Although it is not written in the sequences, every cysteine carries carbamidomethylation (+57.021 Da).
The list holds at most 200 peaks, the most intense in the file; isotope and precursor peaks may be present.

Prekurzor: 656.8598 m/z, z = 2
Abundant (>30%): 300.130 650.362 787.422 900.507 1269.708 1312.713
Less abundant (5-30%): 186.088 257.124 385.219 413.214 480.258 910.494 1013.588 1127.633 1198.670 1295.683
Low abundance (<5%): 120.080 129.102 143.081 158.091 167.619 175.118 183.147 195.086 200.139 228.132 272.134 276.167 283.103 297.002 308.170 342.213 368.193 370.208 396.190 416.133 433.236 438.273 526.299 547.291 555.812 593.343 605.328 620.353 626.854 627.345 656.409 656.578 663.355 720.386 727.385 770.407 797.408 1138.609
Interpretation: [Carbamyl]-AANILHGLGFTR
Certainty: 0.85
Alternatives: anything else (0.15)
Modified residues: carbamylation on the N-terminus
Elemental formula: C58H93N19O16
Monoisotopic mass: 1311.7048 Da
Precursor mass error: +0.2 ppm
Intensity explained: 82%
Cleavages seen: 10 of 11
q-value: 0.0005
Species: Trichoplusia ni
Matched peaks: 120.080 (imm(F)) | 158.091 (a2) | 175.118 (y1) | 186.088 (b2) | 195.086 (internal-HG) | 200.139 (internal-NI-CO) | 228.132 (internal-NI) | 272.134 (a3) | 276.167 (y2) | 283.103 (b3-NH3) | 300.130 (b3) | 308.170 (internal-LHG) | 385.219 (a4) | 396.190 (b4-NH3) | 413.214 (b4) | 480.258 (y4) | 526.299 (b5) | 555.812 (y10-NH3 2+) | 593.343 (y5) | 650.362 (y6) | 663.355 (b6) | 720.386 (b7) | 787.422 (y7) | 900.507 (y8) | 1013.588 (y9) | 1127.633 (y10) | 1138.609 (b11) | 1198.670 (y11) | 1312.713 (prec)

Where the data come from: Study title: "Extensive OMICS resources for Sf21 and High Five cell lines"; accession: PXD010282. Species listed for the study: Spodoptera frugiperda and Trichoplusia ni. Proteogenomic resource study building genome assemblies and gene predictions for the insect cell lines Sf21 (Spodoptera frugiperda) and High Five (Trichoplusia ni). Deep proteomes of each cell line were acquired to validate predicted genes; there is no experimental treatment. Conditions of this sample: strain: High Five; material: cells; extract: tryptic peptides, high pH reversed-phase prefractionated; method: MaxQuant Andromeda peak list, HCD FTMS. Peptides were produced with trypsin as the protease. The software merged each recognised isotope cluster into one peak at charge 1.